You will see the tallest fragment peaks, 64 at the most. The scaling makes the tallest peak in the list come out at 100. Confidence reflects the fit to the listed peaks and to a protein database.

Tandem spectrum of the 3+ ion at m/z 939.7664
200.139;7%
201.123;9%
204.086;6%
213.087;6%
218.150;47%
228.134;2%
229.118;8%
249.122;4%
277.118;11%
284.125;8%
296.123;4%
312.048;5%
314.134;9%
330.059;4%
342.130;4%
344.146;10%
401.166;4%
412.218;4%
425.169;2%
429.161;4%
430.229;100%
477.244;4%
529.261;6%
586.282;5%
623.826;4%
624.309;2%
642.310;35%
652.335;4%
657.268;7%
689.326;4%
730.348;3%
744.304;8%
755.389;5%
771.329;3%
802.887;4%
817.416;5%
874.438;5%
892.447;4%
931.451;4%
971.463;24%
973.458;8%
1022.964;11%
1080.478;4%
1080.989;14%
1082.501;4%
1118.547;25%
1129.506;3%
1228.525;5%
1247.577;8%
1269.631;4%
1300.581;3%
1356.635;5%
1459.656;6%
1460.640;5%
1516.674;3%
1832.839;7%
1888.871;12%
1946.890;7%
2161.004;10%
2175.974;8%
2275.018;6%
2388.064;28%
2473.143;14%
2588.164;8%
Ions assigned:
218.150 y2 +AK
430.229 y4 +PD
642.310 y6 +PD
755.389 y7 +I
892.447 y8 +H
1118.547 y10 +PE
623.826 y11^2 +K
802.887 y13^2 +WD(+57.02)
973.458 y16^2 +PED
2161.004 y18 +SK
229.118 b2 +ID
344.146 b3 +D
657.268 b6 +PTD
744.304 b7 +S
2175.974 b18
2388.064 b20 +PD
1300.581 b22^2 +PD
200.139 y2-18
412.218 y4-18
874.438 y8-18
1080.478 b10-18
201.123 a2
213.087 int. DP
284.125 int. PDA
296.123 int. DPT-18
314.134 int. DPT
342.130 int. PED
401.166 int. PTDS
425.169 int. PDPD
429.161 int. DDPT
477.244 int. PEHI
529.261 int. PTDSK
689.326 int. PEHIPD
Putative IDs:
1. IDDPTDSKPEDWD(+57.02)KPEHIPDPDAK [40%]
2. IDDPTDSKPEDWDK(+57.02)PEHIPDPDAK [25%]
Localization is not certain.

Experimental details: Organism(s): Mus musculus. The study asks how deficiency of insulin-degrading enzyme (IDE) affects protein homeostasis and the unfolded protein response in pancreatic beta cells. Islets from three IDE knockout and three wild-type non-obese diabetic (NOD) mice were compared by label-free proteomics, each sample injected three times. Sample details: strain: NOD; material: pancreatic islets. The protease here was trypsin. Data were collected on timsTOF. Multiply charged fragments may be listed at their singly charged m/z, since the data were charge-deconvoluted.